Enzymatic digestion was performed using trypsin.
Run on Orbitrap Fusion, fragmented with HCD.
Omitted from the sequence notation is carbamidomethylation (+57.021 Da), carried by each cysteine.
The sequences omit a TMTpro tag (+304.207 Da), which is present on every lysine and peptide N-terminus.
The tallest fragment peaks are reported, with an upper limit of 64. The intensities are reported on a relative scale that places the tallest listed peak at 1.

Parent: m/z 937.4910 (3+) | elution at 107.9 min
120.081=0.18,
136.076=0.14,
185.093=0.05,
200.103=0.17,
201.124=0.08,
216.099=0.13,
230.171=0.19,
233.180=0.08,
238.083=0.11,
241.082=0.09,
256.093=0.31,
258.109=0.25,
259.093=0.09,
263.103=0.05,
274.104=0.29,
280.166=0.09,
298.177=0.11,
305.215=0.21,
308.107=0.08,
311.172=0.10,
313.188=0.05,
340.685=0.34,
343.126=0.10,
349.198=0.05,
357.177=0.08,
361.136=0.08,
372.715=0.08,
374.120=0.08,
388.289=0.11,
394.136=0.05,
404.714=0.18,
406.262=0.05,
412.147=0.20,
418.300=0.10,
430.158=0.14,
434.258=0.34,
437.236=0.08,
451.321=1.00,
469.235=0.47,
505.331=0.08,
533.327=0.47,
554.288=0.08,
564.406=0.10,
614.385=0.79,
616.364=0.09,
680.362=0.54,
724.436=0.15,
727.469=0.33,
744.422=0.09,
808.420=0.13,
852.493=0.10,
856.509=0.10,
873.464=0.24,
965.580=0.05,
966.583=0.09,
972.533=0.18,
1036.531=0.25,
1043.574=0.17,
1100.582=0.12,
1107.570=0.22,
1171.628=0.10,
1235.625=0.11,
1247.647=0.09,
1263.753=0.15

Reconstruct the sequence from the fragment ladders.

The 3+ precursor at m/z 937.4910 corresponds to a neutral mass of 2809.451 Da.

The y-ion series, read from the C-terminus, with a start of 19.018 (water plus a proton):
y1 451.321: +432.303 = K(+304.21)
y2 614.385: +163.064 = Y
y3 727.469: +113.084 = L/I
y4 856.509: +129.040 = E
y6 1100.582: +244.073 = tentatively D + E, or M(+15.99) + P, order unknown
y7 1247.647: +147.065 = F
The gap from the last y ion to the whole peptide (MH+) is 1562.81, which corresponds to unidentified residues

b ladder from the N-terminus, baseline proton = 1.007:
b1 434.258: +433.251 = E with the terminal +304.21
b2 533.327: +99.069 = V
b3 680.362: +147.035 = M(+15.99)
b4 808.420: +128.058 = Q
b6 1036.531: +228.111 = tentatively D + L/I, or E + V, or M + P, order unknown
b7 1107.570: +71.039 = A
b8 1235.625: +128.055 = Q

Across the two ladders, b 1235.625 to the complement of y 1247.647: 328.19 = unidentified residues

The steps fix EVM[Oxidation]Q[228.111 Da]AQ[328.19 Da]F[244.073 Da]ELYK, where a mass stands for residues that they leave open. Each L may be isoleucine.

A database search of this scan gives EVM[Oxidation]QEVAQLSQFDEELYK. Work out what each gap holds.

The gap of 228.111 is EV, calculated 228.111.
The gap of 328.19 is LSQ, calculated 328.175.
The gap of 244.073 is DE, calculated 244.070.
Its calculated mass is 2809.434 Da, and the precursor gives 2809.451.

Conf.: very strong
Annotated peaks:
  451.321 y1
  614.385 y2
  727.469 y3
  856.509 y4
  1100.582 y6
  1247.647 y7
  434.258 b1
  533.327 b2
  680.362 b3
  808.420 b4
  1036.531 b6
  1107.570 b7
  1235.625 b8
  616.364 b3-CH4SO
  744.422 b4-CH4SO
  873.464 b5-CH4SO
  972.533 b6-CH4SO
  1043.574 b7-CH4SO
  1171.628 b8-CH4SO
  406.262 a1
  505.331 a2
  200.103 int(AQ)
  201.124 int(LS)
  216.099 int(SQ)
  241.082 int(EE-H2O)
  258.109 int(QE)
  259.093 int(EE)
  263.103 int(FD)
  313.188 int(AQL)
  357.177 int(QEV)
  374.120 int(DEE)
  120.081 immonium F
  136.076 immonium Y
  305.215 intact tag